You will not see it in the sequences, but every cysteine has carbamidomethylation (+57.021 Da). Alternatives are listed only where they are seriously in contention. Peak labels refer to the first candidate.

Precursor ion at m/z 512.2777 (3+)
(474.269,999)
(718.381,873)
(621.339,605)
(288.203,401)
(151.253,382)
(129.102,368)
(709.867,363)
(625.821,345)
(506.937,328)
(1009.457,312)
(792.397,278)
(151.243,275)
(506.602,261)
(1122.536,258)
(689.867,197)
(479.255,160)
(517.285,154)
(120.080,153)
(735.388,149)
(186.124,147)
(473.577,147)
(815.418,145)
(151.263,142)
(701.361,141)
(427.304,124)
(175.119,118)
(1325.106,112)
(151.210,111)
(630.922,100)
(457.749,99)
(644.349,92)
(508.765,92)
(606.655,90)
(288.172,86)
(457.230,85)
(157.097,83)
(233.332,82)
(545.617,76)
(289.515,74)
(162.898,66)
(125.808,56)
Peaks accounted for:
- y1, 175.119
- y2, 288.203
- y4, 474.269
- y5, 621.339
- y6, 735.388
- y7, 792.397
- y9, 1009.457
- y10, 1122.536
- y11²⁺, 625.821
- y12²⁺, 689.867
- y13²⁺, 718.381
- y13³⁺, 479.255
- b2, 157.097
- b9²⁺, 457.749
- y13-NH3²⁺, 709.867
- a2, 129.102
- prec-NH3³⁺, 506.602
- int GK, 186.124
- int GKKI, 427.304
- immonium F, 120.080
- prec-NH3³⁺ 13C, 506.937
What it could be:
* VGKKIGCGNFGELR (99%)
PTMs: only the fixed ones
Molecular formula: C66H111N21O19S
Share of listed intensity explained: 73%
Backbone bonds with an ion: 11 of 13
Neutral mass: 1533.811 Da
Order not fixed by the main ion series: G6-C7, G11-E12

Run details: The sample comes from Homo sapiens. The study asks whether N-terminal cysteine proteins are acetylated by NatA or oxidised by the oxygen-sensing enzyme ADO. Here, FLAG-tagged JunB was immunoprecipitated from ADO knockout HAP1 cells treated with control siRNA or siRNA against NAA10 or NAA20, with two biological replicates each. The JunB N-terminal acetylation status was then determined by LC-MS/MS. Digest: trypsin. Which instrument and fragmentation? Orbitrap Eclipse and HCD.